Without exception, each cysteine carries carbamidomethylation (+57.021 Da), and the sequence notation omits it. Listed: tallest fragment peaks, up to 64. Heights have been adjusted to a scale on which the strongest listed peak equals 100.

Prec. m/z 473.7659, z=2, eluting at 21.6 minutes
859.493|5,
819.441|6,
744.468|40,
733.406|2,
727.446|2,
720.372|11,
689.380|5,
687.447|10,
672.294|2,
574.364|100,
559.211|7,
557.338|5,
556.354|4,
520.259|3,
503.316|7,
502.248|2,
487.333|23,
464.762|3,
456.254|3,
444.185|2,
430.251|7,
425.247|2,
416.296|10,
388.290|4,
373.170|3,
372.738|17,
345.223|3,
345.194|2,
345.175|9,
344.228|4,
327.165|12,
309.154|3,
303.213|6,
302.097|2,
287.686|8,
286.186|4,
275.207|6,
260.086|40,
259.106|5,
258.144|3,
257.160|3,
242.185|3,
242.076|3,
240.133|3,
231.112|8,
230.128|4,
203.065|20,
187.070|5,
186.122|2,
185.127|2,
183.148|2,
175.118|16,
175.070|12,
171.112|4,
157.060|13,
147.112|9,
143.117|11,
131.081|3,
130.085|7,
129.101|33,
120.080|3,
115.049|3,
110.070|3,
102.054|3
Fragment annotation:
y1 +R	175.12
y2 +K	303.21
y3 +I	416.30
y4 +A	487.33
y5 +S	574.36
y5²⁺	287.69
y6 +L	687.45
y6²⁺	344.23
y7 +G	744.47
y7²⁺	372.74
y8 +D	859.49
y8²⁺	430.25
b2 +SD	203.07
b3 +G	260.09
b4 +L	373.17
y2-NH3	286.19
y5-H2O	556.35
y5-NH3	557.34
y7-NH3	727.45
b3-H2O	242.08
a2	175.07
a4	345.18
p-H2O²⁺	464.76
internal GL-CO	143.12
internal GL	171.11
internal AI	185.13
internal GLS-H2O	240.13
internal IK	242.19
internal GLS	258.14
Call: SDGLSAIKR
Assignment confidence: 0.99
Formula: C39H71N13O14
Calculated mass: 945.5243 Da
Precursor mass error: -7.5 ppm
Bonds covered: 8 of 8
Protein's organism: Flavobacterium johnsoniae
Measured neutral mass: 945.517 Da
Residues whose order the peaks leave open: none

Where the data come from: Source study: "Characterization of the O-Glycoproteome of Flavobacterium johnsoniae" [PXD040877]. Organism: Flavobacterium johnsoniae UW101. Conditions of this sample: strain: UW101; material: soluble fraction; extract: SDS-PAGE gel bands, trypsin digest. The peptides come from proteins digested with trypsin. Tandem mass spectra were obtained on Orbitrap Fusion Lumos.